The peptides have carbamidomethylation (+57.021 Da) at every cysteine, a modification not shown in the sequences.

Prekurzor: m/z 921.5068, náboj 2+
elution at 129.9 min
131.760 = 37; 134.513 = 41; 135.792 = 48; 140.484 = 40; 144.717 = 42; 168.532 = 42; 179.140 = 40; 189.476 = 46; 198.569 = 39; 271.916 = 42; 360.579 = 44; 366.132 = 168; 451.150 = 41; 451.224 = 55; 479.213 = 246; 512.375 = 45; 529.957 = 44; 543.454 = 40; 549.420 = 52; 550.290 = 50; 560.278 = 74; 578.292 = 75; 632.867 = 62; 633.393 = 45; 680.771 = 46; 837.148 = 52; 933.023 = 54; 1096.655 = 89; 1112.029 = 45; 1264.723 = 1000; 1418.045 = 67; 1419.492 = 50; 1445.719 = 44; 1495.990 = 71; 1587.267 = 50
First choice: SYDLVPAPAVIEK[Succinyl]ALR, probability 40%
Ion assignments:
131.760 = 37 (?); 134.513 = 41 (?); 135.792 = 48 (?); 140.484 = 40 (?); 144.717 = 42 (?); 168.532 = 42 (?); 179.140 = 40 (?); 189.476 = 46 (?); 198.569 = 39 (?); 271.916 = 42 (?); 360.579 = 44 (?); 366.132 = 168 (b3); 451.150 = 41 (?); 451.224 = 55 (?); 479.213 = 246 (b4); 512.375 = 45 (?); 529.957 = 44 (?); 543.454 = 40 (?); 549.420 = 52 (?); 550.290 = 50 (a5); 560.278 = 74 (b5-H2O); 578.292 = 75 (b5); 632.867 = 62 (y11++); 633.393 = 45 (?); 680.771 = 46 (?); 837.148 = 52 (?); 933.023 = 54 (?); 1096.655 = 89 (y9); 1112.029 = 45 (?); 1264.723 = 1000 (y11); 1418.045 = 67 (?); 1419.492 = 50 (?); 1445.719 = 44 (?); 1495.990 = 71 (?); 1587.267 = 50 (?)

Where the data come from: Biological source: Saccharomyces cerevisiae. Recorded for this sample: material: mitochondria (mitoplasts); genotype: wild type; extract: anti-succinyllysine enrichment. Digestion was done with trypsin. MS2 spectra: HCD, acquired on LTQ Orbitrap Elite.